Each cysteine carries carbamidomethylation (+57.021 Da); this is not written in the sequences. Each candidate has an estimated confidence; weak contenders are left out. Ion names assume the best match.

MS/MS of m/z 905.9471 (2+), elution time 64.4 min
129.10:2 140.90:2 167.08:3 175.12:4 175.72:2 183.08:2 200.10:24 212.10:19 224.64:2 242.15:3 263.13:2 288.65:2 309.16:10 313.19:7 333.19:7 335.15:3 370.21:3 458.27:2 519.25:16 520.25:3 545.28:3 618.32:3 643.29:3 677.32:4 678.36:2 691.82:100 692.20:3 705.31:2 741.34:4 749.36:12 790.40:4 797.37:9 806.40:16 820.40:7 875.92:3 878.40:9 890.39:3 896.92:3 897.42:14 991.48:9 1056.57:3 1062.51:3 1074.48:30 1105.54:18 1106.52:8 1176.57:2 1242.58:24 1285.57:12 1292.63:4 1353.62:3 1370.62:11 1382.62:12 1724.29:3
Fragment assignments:
  175.12 y1 +R
  333.19 y3 +GT
  519.25 y5 +GE
  618.32 y6 +V
  749.36 y7 +M
  878.40 y8 +E
  991.48 y9 +L
  1105.54 y10 +N
  1242.58 y11 +H
  806.40 y14^2 +LQQ
  200.10 b2 +AQ
  313.19 b3 +L
  820.40 b7
  1292.63 b11
  1353.62 y12-NH3
  677.32 y12-NH3^2
  741.34 y13-NH3^2
  183.08 b2-NH3
  897.42 precursor-NH3^2
  242.15 internal QL
  370.21 internal QLQ
ID: AQLQQHNLEMVGEGTR
P(correct): 0.99
Theoretical neutral mass: 1809.8792 Da; Error: +0.3 ppm; Share of listed intensity explained: 41%; Bonds covered: 11 of 15; Taxon: Homo sapiens

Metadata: The sample material stems from Homo sapiens. Experimental condition: material: cultured cells; method: SILAC triplex (light, medium, heavy), Q Exactive HCD DDA; mixed cell types: embryonic stem cells, embryonic stem cell-derived MSC, bone marrow-derived MSC; extract: chromatin-bound protein fraction; fraction: 5. Proteolysis was carried out with trypsin. Fragmentation method: HCD.